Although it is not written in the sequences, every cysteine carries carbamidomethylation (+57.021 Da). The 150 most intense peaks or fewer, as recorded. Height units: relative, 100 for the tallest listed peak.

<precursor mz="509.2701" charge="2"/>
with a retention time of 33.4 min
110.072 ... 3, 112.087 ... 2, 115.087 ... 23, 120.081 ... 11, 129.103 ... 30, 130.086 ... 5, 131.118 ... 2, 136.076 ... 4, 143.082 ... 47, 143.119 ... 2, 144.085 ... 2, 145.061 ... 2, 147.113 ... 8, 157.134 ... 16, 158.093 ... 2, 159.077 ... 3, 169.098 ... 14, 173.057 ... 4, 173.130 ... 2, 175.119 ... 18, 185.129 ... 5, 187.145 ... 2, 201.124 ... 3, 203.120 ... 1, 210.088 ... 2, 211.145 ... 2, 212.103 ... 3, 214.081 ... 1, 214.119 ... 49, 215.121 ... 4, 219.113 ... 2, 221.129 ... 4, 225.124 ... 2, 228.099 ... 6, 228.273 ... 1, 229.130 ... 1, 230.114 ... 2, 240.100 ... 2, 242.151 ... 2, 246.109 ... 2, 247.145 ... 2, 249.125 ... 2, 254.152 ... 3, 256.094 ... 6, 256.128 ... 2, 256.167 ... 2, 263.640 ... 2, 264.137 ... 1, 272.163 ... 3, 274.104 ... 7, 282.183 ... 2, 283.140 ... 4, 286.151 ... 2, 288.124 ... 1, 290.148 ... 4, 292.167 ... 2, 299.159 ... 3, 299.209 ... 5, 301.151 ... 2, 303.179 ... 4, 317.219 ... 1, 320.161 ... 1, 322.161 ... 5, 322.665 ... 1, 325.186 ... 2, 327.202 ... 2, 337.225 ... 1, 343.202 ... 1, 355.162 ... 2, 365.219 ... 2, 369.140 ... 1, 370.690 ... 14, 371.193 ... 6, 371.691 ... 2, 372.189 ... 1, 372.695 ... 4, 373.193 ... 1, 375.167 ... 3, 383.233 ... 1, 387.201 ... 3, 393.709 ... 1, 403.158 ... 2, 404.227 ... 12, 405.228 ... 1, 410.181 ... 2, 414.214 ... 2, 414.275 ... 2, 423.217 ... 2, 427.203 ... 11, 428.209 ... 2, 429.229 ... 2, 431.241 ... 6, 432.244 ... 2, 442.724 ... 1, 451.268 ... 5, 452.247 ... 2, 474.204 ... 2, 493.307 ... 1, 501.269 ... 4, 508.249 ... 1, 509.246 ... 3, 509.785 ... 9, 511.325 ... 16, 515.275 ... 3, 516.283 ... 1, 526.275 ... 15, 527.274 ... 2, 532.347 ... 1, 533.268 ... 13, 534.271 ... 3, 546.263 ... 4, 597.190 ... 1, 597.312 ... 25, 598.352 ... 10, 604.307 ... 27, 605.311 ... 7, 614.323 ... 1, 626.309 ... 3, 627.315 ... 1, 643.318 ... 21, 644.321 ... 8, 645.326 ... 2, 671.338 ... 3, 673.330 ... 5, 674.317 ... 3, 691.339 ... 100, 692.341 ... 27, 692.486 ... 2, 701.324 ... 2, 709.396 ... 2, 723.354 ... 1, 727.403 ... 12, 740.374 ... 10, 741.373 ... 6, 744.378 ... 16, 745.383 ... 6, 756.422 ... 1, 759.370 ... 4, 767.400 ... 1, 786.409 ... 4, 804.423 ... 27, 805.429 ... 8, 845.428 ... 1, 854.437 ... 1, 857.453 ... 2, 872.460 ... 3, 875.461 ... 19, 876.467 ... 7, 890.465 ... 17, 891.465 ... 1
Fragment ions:
175.12: y1
303.18: y3
404.23: y4
533.27: y5
604.31: y6
691.34: y7
804.42: y8
875.46: y9
143.08: b2
214.12: b3
327.20: b4
614.32: b7
158.09: y1-NH3
229.13: y2-NH3
286.15: y3-NH3
387.20: y4-NH3
673.33: y7-H2O
674.32: y7-NH3
786.41: y8-H2O
393.71: y8-H2O^2+
857.45: y9-H2O
429.23: y9-H2O^2+
115.09: a2
299.21: a4
157.13: internal AL-CO
159.08: internal SA
173.13: internal LS-CO
185.13: internal AL
201.12: internal LS
212.10: internal TGA-H2O
230.11: internal TGA
254.15: internal ALS-H2O
256.17: internal AAL
272.16: internal ALS
112.09: imm(R-NH3)
144.09: b2 iso1
215.12: b3 iso1
405.23: y4 iso1
534.27: y5 iso1
605.31: y6 iso1
692.34: y7 iso1
805.43: y8 iso1
876.47: y9 iso1
Call: AAALSAETGAR
Confidence in the match: 0.99
Competing matches: none close
Modified residues: none | Theoretical neutral mass: 1016.5251 Da | Precursor mass error: +0.6 ppm | Cleavages seen: 8 of 10 | From protein: K Homology domain-containing protein (A0A8R2QUL6) | Protein positions: 240-250 | Neutral mass: 1016.526 Da

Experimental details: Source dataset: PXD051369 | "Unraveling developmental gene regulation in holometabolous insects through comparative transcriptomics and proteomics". Organism(s): Bombyx mori. Recorded for this sample: material: whole animal; time: pupa, day 3 post-pupation; stage: pupa. Proteins were proteolysed with trypsin. The instrument in this experiment was Orbitrap Exploris 480; ions were fragmented by HCD.